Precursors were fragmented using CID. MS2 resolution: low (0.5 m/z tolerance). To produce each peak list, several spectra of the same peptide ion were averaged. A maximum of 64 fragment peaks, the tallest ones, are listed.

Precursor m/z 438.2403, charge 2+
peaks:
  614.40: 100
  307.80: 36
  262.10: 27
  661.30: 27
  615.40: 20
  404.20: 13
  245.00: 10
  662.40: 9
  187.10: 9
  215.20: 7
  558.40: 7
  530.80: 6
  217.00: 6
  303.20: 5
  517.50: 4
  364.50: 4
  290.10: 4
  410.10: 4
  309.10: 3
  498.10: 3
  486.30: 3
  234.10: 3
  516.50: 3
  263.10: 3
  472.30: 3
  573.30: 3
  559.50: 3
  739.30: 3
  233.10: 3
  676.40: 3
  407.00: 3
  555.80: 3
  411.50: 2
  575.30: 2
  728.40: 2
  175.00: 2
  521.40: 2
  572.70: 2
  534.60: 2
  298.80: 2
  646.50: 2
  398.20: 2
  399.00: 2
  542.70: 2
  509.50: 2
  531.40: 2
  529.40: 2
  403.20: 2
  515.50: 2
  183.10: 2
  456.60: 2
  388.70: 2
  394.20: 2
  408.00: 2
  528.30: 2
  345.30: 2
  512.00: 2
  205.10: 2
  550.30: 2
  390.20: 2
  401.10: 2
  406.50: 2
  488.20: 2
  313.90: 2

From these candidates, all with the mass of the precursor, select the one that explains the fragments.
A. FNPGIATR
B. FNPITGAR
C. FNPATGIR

Which one? B, FNPITGAR. The b and y ion matches total 8 for A, 11 for B and 9 for C.

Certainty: secure, 99%
Interpreted peaks: 614.40 (y6+) | 307.80 (y6++) | 262.10 (b2+) | 615.40 (y6+ 13C) | 404.20 (y4+) | 245.00 (b2-NH3+) | 303.20 (y3+) | 234.10 (a2+) | 472.30 (b4+) | 573.30 (b5+) | 728.40 (y7+)